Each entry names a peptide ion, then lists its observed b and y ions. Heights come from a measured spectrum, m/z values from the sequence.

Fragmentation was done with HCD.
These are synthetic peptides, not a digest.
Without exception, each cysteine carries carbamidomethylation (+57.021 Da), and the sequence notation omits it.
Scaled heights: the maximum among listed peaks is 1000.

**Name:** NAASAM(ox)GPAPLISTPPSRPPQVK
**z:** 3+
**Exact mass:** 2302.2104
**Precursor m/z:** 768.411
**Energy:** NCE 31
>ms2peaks
mz=147.113 | abundance=215 | ion=y1
mz=186.087 | abundance=642 | ion=b2
mz=246.181 | abundance=51 | ion=y2
mz=257.124 | abundance=445 | ion=b3
mz=344.156 | abundance=92 | ion=b4
mz=415.194 | abundance=50 | ion=b5
mz=503.296 | abundance=399 | ion=y9 2+
mz=568.345 | abundance=97 | ion=y5
mz=597.336 | abundance=65 | ion=y11 2+
mz=758.946 | abundance=475 | ion=y14 2+
mz=787.340 | abundance=116 | ion=b9
mz=842.991 | abundance=251 | ion=y16 2+
mz=871.502 | abundance=440 | ion=y17 2+
mz=908.531 | abundance=216 | ion=y8
mz=945.019 | abundance=201 | ion=y18 2+
mz=997.477 | abundance=124 | ion=b11
mz=1005.584 | abundance=1000 | ion=y9
mz=1024.054 | abundance=213 | ion=y20 2+
mz=1059.572 | abundance=83 | ion=y21 2+
mz=1106.632 | abundance=129 | ion=y10
mz=1193.664 | abundance=403 | ion=y11
mz=1306.748 | abundance=102 | ion=y12
mz=1516.885 | abundance=127 | ion=y14

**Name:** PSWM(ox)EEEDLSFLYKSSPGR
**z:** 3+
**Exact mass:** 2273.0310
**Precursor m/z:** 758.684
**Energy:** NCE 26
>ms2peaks
mz=175.119 | abundance=34 | ion=y1
mz=185.092 | abundance=246 | ion=b2
mz=316.180 | abundance=71 | ion=y6 2+
mz=329.193 | abundance=132 | ion=y3
mz=371.171 | abundance=175 | ion=b3
mz=397.711 | abundance=293 | ion=y7 2+
mz=416.225 | abundance=249 | ion=y4
mz=454.253 | abundance=193 | ion=y8 2+
mz=503.257 | abundance=839 | ion=y5
mz=518.207 | abundance=251 | ion=b4
mz=527.788 | abundance=202 | ion=y9 2+
mz=571.304 | abundance=70 | ion=y10 2+
mz=627.846 | abundance=487 | ion=y11 2+
mz=631.352 | abundance=486 | ion=y6
mz=647.249 | abundance=170 | ion=b5
mz=685.359 | abundance=123 | ion=y12 2+
mz=749.880 | abundance=471 | ion=y13 2+
mz=776.292 | abundance=111 | ion=b6
mz=794.416 | abundance=727 | ion=y7
mz=814.402 | abundance=536 | ion=y14 2+
mz=878.923 | abundance=1000 | ion=y15 2+
mz=907.500 | abundance=258 | ion=y8
mz=929.914 | abundance=60 | ion=b15 2+
mz=952.441 | abundance=808 | ion=y16 2+
mz=1020.362 | abundance=277 | ion=b8
mz=1045.480 | abundance=542 | ion=y17 2+
mz=1054.568 | abundance=59 | ion=y9
mz=1088.996 | abundance=605 | ion=y18 2+
mz=1220.478 | abundance=124 | ion=b10
mz=1367.546 | abundance=51 | ion=b11
mz=1480.630 | abundance=115 | ion=b12

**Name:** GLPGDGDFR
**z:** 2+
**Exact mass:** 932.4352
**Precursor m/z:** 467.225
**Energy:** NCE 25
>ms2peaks
mz=171.113 | abundance=25 | ion=b2
mz=175.119 | abundance=2 | ion=y1
mz=268.166 | abundance=2 | ion=b3
mz=322.187 | abundance=97 | ion=y2
mz=325.187 | abundance=1 | ion=b4
mz=382.172 | abundance=1000 | ion=y7 2+
mz=437.214 | abundance=1 | ion=y3
mz=438.714 | abundance=2 | ion=y8 2+
mz=494.236 | abundance=15 | ion=y4
mz=609.263 | abundance=25 | ion=y5
mz=666.284 | abundance=71 | ion=y6
mz=763.337 | abundance=123 | ion=y7

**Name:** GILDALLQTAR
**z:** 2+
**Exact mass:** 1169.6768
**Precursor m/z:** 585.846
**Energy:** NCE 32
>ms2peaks
mz=171.113 | abundance=406 | ion=b2
mz=175.119 | abundance=86 | ion=y1
mz=246.156 | abundance=82 | ion=y2
mz=284.197 | abundance=104 | ion=b3
mz=294.677 | abundance=8 | ion=y5 2+
mz=347.204 | abundance=173 | ion=y3
mz=351.219 | abundance=6 | ion=y6 2+
mz=386.737 | abundance=10 | ion=y7 2+
mz=399.224 | abundance=65 | ion=b4
mz=470.261 | abundance=149 | ion=b5
mz=475.262 | abundance=455 | ion=y4
mz=500.793 | abundance=8 | ion=y9 2+
mz=583.345 | abundance=61 | ion=b6
mz=588.346 | abundance=864 | ion=y5
mz=696.429 | abundance=8 | ion=b7
mz=701.430 | abundance=567 | ion=y6
mz=772.468 | abundance=621 | ion=y7
mz=887.495 | abundance=1000 | ion=y8
mz=1000.579 | abundance=476 | ion=y9

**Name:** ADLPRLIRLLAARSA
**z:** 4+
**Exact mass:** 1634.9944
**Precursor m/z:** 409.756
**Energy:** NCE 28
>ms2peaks
mz=177.087 | abundance=5 | ion=y2
mz=187.071 | abundance=30 | ion=b2
mz=300.155 | abundance=1 | ion=b3
mz=333.188 | abundance=2 | ion=y3
mz=404.225 | abundance=9 | ion=y4
mz=413.938 | abundance=6 | ion=y11 3+
mz=429.269 | abundance=2 | ion=y8 2+
mz=446.289 | abundance=284 | ion=y12 3+
mz=475.262 | abundance=21 | ion=y5
mz=483.984 | abundance=639 | ion=y13 3+
mz=485.811 | abundance=7 | ion=y9 2+
mz=487.312 | abundance=6 | ion=b13 3+
mz=516.323 | abundance=65 | ion=b14 3+
mz=522.326 | abundance=1000 | ion=y14 3+
mz=542.353 | abundance=11 | ion=y10 2+
mz=581.377 | abundance=3 | ion=b10 2+
mz=588.346 | abundance=9 | ion=y6
mz=616.896 | abundance=4 | ion=b11 2+
mz=701.430 | abundance=9 | ion=y7

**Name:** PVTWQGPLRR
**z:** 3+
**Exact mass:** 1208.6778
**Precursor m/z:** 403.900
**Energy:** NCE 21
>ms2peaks
mz=175.119 | abundance=9 | ion=y1
mz=197.128 | abundance=104 | ion=b2
mz=298.176 | abundance=9 | ion=b3
mz=299.693 | abundance=5 | ion=y5 2+
mz=363.722 | abundance=14 | ion=y6 2+
mz=456.762 | abundance=74 | ion=y7 2+
mz=507.286 | abundance=1000 | ion=y8 2+
mz=556.820 | abundance=367 | ion=y9 2+

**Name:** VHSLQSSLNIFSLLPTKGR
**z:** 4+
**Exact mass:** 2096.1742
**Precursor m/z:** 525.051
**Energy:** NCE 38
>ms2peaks
mz=175.119 | abundance=275 | ion=y1
mz=232.140 | abundance=33 | ion=y2
mz=237.135 | abundance=261 | ion=b2
mz=279.672 | abundance=143 | ion=y5 2+
mz=324.167 | abundance=126 | ion=b3
mz=336.214 | abundance=60 | ion=y6 2+
mz=360.235 | abundance=34 | ion=y3
mz=436.272 | abundance=82 | ion=y8 2+
mz=437.251 | abundance=74 | ion=b4
mz=461.283 | abundance=112 | ion=y4
mz=509.806 | abundance=115 | ion=y9 2+
mz=558.336 | abundance=1000 | ion=y5
mz=565.309 | abundance=127 | ion=b5
mz=652.341 | abundance=38 | ion=b6
mz=671.420 | abundance=266 | ion=y6
mz=739.373 | abundance=69 | ion=b7
mz=784.504 | abundance=111 | ion=y7
mz=852.457 | abundance=90 | ion=b8
mz=871.536 | abundance=259 | ion=y8
mz=966.500 | abundance=75 | ion=b9
mz=1018.604 | abundance=172 | ion=y9

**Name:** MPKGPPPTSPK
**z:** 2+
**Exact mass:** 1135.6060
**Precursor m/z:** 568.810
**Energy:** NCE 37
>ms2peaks
mz=147.113 | abundance=110 | ion=y1
mz=229.101 | abundance=87 | ion=b2
mz=244.166 | abundance=341 | ion=y2
mz=304.665 | abundance=11 | ion=b6 2+
mz=313.679 | abundance=32 | ion=y6 2+
mz=331.198 | abundance=104 | ion=y3
mz=353.191 | abundance=12 | ion=b7 2+
mz=357.195 | abundance=86 | ion=b3
mz=362.205 | abundance=101 | ion=y7 2+
mz=414.217 | abundance=133 | ion=b4
mz=432.245 | abundance=22 | ion=y4
mz=454.764 | abundance=218 | ion=y9 2+
mz=503.290 | abundance=187 | ion=y10 2+
mz=529.298 | abundance=138 | ion=y5
mz=626.351 | abundance=402 | ion=y6
mz=705.375 | abundance=41 | ion=b7
mz=723.404 | abundance=514 | ion=y7
mz=780.425 | abundance=1000 | ion=y8
mz=893.455 | abundance=59 | ion=b9
mz=908.520 | abundance=281 | ion=y9
mz=1005.573 | abundance=132 | ion=y10